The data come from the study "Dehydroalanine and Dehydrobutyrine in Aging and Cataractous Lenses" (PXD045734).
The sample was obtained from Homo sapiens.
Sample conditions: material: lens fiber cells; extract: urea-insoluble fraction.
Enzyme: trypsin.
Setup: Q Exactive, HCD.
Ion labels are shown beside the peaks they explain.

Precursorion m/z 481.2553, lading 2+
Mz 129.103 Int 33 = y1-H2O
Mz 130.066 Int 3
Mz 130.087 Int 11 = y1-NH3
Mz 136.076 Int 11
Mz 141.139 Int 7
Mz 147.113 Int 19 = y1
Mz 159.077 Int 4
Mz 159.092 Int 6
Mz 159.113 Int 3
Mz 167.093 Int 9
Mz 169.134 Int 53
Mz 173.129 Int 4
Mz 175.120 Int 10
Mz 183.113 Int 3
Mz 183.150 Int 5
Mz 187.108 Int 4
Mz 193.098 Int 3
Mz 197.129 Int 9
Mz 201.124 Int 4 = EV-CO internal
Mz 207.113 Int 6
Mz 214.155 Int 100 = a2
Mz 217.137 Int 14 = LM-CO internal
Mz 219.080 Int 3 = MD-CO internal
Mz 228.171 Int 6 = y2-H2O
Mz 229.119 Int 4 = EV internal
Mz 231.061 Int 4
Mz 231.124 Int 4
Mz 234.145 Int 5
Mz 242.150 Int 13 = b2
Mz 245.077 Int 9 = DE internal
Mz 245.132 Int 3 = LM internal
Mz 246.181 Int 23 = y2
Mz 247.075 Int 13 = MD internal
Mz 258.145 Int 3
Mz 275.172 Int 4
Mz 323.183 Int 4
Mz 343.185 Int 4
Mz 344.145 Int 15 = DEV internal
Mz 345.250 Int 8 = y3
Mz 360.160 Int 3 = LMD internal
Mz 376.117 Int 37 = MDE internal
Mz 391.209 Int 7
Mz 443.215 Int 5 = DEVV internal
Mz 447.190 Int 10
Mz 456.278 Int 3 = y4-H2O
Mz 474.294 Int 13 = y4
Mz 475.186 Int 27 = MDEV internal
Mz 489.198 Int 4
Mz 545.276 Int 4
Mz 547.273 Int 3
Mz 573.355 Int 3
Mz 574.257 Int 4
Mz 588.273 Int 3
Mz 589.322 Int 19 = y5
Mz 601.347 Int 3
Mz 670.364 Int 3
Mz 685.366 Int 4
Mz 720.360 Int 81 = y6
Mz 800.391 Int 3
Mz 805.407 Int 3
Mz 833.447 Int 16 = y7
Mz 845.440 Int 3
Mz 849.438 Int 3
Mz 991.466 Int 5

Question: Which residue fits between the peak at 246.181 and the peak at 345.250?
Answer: Observed 99.069, residue mass 99.068, matched to valine (V).

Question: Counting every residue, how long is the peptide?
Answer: Peptide length = 8 residues.

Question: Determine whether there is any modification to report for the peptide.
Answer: Yes. To report: carbamidomethylation on the N-terminus.

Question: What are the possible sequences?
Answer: [Carbamidomethyl]-ALMDEVVK (confidence 85%)